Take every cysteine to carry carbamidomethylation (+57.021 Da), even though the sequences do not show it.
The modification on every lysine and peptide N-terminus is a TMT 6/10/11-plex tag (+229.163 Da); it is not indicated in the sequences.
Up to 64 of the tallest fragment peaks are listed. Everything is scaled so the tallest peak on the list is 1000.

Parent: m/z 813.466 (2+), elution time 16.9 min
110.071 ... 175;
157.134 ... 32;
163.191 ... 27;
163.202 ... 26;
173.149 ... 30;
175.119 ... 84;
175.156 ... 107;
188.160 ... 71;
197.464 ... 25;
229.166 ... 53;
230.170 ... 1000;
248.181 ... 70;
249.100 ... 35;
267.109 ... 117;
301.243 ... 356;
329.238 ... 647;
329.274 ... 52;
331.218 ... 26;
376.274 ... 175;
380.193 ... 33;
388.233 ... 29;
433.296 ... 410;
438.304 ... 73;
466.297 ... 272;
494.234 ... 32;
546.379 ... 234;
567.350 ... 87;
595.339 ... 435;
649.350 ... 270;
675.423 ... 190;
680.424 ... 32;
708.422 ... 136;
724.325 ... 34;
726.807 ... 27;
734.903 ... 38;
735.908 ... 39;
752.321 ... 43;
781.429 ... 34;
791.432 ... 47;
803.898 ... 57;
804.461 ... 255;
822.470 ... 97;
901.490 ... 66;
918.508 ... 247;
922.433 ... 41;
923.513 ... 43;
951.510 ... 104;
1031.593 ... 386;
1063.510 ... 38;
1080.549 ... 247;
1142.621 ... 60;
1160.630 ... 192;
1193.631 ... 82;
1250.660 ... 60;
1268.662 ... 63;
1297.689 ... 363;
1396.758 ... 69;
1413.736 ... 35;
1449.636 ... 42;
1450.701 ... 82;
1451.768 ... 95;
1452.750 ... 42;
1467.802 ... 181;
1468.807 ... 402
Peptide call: VHELNEEIGK
Match confidence: almost certain
Mods: only the fixed ones | Molecular formula: C66[13C]8H122N16[15N]2O22 | Matched intensity: 77% | Cleavages seen: 9 of 9 | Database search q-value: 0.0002 | Taxon: Gallus gallus | Measured neutral mass: 1624.917 Da | Stretches of unproven order: none
Labelled peaks: 110.071: immonium H | 230.170: intact tag | 267.109: HE internal | 301.243: a1 | 329.238: b1 | 376.274: y1 | 380.193: HEL internal | 433.296: y2 | 438.304: a2 | 466.297: b2 | 494.234: HELN internal | 546.379: y3 | 567.350: a3 | 595.339: b3 | 649.350: y9^2 | 675.423: y4 | 680.424: a4 | 708.422: b4 | 804.461: y5 | 822.470: b5 | 901.490: y6-17 | 918.508: y6 | 923.513: a6 | 951.510: b6 | 1031.593: y7 | 1063.510: b7-17 | 1080.549: b7 | 1142.621: y8-18 | 1160.630: y8 | 1193.631: b8 | 1250.660: b9 | 1297.689: y9

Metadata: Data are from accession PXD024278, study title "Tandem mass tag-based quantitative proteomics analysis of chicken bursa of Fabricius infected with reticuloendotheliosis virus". This one is from Gallus gallus. Protease: trypsin. Setup: Q Exactive Plus, HCD.